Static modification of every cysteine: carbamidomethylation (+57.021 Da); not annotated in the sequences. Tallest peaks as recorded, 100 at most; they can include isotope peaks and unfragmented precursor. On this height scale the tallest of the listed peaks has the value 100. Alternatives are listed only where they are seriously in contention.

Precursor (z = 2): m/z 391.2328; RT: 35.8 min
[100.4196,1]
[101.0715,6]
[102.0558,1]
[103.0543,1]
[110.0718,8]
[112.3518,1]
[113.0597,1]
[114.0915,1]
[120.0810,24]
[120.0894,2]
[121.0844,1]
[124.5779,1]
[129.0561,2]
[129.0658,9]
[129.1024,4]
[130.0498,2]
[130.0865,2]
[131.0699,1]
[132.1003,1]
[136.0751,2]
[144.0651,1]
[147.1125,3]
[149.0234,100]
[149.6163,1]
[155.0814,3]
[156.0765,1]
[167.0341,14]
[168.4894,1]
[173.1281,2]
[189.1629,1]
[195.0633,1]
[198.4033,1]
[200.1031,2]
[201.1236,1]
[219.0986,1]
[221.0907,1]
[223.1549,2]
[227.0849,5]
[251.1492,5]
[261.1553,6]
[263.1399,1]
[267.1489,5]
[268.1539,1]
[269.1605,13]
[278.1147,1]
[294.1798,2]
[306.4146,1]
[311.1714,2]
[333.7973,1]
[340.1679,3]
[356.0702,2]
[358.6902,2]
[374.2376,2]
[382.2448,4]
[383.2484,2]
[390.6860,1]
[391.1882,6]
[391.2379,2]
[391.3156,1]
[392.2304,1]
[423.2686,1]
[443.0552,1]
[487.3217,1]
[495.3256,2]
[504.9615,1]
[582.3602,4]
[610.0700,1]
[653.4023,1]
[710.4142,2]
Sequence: AGASIIHL (99%)
Modified residues: none; Matched intensity: 21%; Cleavages seen: 7 of 7; Precursor neutral mass: 780.451 Da; Specificity: one end was not made by the enzyme
Fragment annotation: 269.1605 -> y2; 129.0658 -> b2; 110.0718 -> immonium H; 101.0715 -> a2; 251.1492 -> y2-18; 382.2448 -> y3; 582.3602 -> y5; 495.3256 -> y4; 710.4142 -> y7; 383.2484 -> y3 M+1; 200.1031 -> b3; 114.0915 -> y1-18; 653.4023 -> y6; 132.1003 -> y1

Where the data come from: Protein digestion was performed with trypsin. Instrument: Q Exactive HF (fragmentation by HCD).